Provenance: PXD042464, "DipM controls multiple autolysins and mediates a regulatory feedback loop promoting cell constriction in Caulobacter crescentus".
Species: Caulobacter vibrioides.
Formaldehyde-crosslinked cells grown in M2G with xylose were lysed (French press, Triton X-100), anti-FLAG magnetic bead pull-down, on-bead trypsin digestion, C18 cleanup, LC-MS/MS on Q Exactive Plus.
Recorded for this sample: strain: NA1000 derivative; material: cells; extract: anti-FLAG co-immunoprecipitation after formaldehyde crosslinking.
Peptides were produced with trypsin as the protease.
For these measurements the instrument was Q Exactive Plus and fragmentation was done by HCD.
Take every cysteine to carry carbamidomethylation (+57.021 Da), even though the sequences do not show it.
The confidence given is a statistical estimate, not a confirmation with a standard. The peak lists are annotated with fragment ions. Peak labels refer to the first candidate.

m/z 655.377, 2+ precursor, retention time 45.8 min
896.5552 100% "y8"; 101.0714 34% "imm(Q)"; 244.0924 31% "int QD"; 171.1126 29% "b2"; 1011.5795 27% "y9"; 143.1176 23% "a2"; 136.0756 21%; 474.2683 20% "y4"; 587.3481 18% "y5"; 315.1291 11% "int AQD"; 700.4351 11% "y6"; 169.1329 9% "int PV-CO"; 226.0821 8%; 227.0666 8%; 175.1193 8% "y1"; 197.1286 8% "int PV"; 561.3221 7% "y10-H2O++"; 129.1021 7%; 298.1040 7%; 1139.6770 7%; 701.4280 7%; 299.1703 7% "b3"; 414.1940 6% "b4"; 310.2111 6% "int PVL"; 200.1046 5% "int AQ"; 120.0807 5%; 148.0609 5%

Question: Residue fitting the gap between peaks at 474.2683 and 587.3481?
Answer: The gap is 113.0798, which matches leucine or isoleucine (L/I), residue mass 113.0841.

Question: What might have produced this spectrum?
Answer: VAQDPVLIEIGR
How sure: very strong, 99%

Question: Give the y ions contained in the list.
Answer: y1, y4, y5, y6, y8 and y9.

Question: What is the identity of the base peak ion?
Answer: mz=896.5552; ion=y8; description=the last 8 residues (PVLIEIGR), charge 1+

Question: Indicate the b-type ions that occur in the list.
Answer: b2, b3 and b4.

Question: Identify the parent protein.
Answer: 2,5-diketo-D-gluconic acid reductase (CCNA_03541, A0A0H3CDD0), residues 195 to 206.